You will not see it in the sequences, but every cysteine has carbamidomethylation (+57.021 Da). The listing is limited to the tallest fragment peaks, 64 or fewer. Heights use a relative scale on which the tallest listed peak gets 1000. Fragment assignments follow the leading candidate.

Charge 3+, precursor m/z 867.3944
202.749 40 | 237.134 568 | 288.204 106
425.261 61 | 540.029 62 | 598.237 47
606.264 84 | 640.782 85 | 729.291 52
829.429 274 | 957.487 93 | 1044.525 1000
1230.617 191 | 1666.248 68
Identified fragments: {"288.204": "y(2)", "425.261": "y(3)", "829.429": "y(6)", "957.487": "y(7)", "1044.525": "y(8)", "1230.617": "y(10)", "237.134": "b(2)", "729.291": "b(13)²⁺"}
Peptide: VHNSGHYTNEACSVSQFEQHLR
Match probability: 0.90
PTMs: only the fixed ones
Formula: C109H162N36O37S
Precursor error: -0.3 ppm
Intensity explained: 86%
Cleavages seen: 8 of 21
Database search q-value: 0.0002
Protein: N5-carboxyaminoimidazole ribonucleotide synthase (purK, A0A060HMB6)
Measured neutral mass: 2599.161 Da

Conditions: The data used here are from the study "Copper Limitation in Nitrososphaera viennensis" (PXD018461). The material is from Nitrososphaera viennensis EN76. Conditions of this sample: strain: EN76; material: cells; treatment: copper limitation (TETA chelator); time: 13 days; extract: TRIzol protein extract. Digestion protease: trypsin. Mass spectrometer used: Q Exactive Plus. Multiply charged fragments may be listed at their singly charged m/z, since the data were charge-deconvoluted.